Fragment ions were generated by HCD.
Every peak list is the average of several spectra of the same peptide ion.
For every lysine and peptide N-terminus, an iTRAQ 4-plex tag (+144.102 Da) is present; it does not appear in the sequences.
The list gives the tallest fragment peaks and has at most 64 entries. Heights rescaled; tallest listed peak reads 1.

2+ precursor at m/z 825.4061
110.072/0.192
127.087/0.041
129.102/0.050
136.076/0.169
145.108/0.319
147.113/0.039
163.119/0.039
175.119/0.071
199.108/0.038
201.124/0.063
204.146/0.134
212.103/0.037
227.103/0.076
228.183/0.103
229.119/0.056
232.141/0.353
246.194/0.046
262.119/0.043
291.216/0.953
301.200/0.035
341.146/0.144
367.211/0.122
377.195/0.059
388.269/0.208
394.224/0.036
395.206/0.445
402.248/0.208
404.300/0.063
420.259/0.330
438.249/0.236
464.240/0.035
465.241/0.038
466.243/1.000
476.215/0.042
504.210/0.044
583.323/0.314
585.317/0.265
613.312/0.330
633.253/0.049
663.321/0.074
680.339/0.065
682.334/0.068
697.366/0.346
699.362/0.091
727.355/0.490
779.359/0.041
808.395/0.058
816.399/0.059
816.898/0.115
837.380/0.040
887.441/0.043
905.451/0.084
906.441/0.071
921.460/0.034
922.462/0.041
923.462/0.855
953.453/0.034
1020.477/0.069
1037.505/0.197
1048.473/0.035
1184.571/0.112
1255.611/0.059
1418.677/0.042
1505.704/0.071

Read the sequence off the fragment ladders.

For the precursor at m/z 825.4061 in charge state 2+, the neutral mass is 1648.798 Da.

y ladder from the C-terminus, baseline water + proton = 19.018:
y1 291.216: +272.198 = K(+144.10)
y2 420.259: +129.043 = E
y3 583.323: +163.064 = Y
y4 697.366: +114.043 = N
y6 923.462: +226.096 = a gap that may be E + P (this step gives no order)
y7 1037.505: +114.043 = N
y8 1184.571: +147.066 = F
y9 1255.611: +71.040 = A
y10 1418.677: +163.066 = Y
Between the last y ion and the whole peptide (MH+): 231.13 = S with the terminal +144.10

b series read N-terminus first; origin at a proton (1.007):
b1 232.141: +231.134 = S with the terminal +144.10
b2 395.206: +163.065 = Y
b3 466.243: +71.037 = A
b4 613.312: +147.069 = F
b5 727.355: +114.043 = N
b7 953.453: +226.098 = a gap that may be E + P (this step gives no order)

The steps fix SYAFN{226.098}NYEK, where a mass stands for residues that they leave open.

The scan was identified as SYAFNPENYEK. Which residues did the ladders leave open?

PE weighs 226.095, for the gap of 226.098.
Peptide mass: 1648.798 Da (calculated).

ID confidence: 0.99
Peak labels:
m/z 466.24: b3
m/z 291.22: y1
m/z 923.46: y6
m/z 727.36: b5
m/z 395.21: b2
m/z 232.14: b1
m/z 697.37: y4
m/z 613.31: b4
m/z 420.26: y2
m/z 145.11: whole tag
m/z 583.32: y3
m/z 585.32: a4
m/z 438.25: a3
m/z 402.25: y2-H2O
m/z 1037.51: y7
m/z 136.08: immonium Y
m/z 341.15: internal NPE
m/z 204.15: a1
m/z 367.21: a2
m/z 816.90: precursor-NH3^2+
m/z 1184.57: y8
m/z 699.36: a5
m/z 905.45: y6-H2O
m/z 227.10: internal PE
m/z 906.44: y6-NH3
m/z 1020.48: y7-NH3
m/z 680.34: y4-NH3
m/z 1255.61: y9
m/z 377.20: b2-H2O
m/z 816.40: precursor-H2O^2+
m/z 808.40: y5-H2O
m/z 633.25: internal PENYE
m/z 504.21: internal PENY
m/z 262.12: internal FN
m/z 1418.68: y10
m/z 199.11: internal PE-CO
m/z 212.10: internal NP
m/z 953.45: b7